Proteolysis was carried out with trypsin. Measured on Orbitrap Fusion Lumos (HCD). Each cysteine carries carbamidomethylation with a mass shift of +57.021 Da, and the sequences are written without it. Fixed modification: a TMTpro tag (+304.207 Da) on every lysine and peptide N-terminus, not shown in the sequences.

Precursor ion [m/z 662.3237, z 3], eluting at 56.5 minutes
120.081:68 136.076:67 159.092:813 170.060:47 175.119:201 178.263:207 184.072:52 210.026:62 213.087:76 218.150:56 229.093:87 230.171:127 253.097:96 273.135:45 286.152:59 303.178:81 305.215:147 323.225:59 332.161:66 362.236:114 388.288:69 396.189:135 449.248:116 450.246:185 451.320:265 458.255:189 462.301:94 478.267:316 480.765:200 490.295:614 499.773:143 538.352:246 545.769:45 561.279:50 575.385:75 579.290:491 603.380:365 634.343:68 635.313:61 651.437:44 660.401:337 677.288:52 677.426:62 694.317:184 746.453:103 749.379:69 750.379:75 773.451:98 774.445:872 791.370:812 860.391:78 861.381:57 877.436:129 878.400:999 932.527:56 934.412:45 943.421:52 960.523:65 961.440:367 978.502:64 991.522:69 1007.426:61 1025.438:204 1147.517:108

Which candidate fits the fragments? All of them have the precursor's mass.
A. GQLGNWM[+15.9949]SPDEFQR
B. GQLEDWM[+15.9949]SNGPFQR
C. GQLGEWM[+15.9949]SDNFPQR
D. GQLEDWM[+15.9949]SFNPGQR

Select A (GQLGNWM[+15.9949]SPDEFQR). Ion matches (b and y): 15 for A, 6 for B, 6 for C and 6 for D.

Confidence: very strong, 99%
Assigned peaks: 120.081: immonium F | 159.092: immonium W | 175.119: y(1) | 213.087: internal-PD | 286.152: y(2)-NH3 | 303.178: y(2) | 305.215: cleaved tag | 362.236: b(1) | 396.189: y(6)++ | 450.246: y(3) | 462.301: a(2) | 490.295: b(2) | 561.279: y(4)-H2O | 575.385: a(3) | 579.290: y(4) | 603.380: b(3) | 660.401: b(4) | 677.288: y(5)-NH3 | 694.317: y(5) | 746.453: a(5) | 774.445: b(5) | 791.370: y(6) | 860.391: y(7)-H2O | 861.381: y(7)-NH3 | 878.400: y(7) | 932.527: a(6) | 960.523: b(6) | 961.440: y(8)-CH4SO | 1007.426: y(8)-H2O | 1025.438: y(8) | 1147.517: y(9)-CH4SO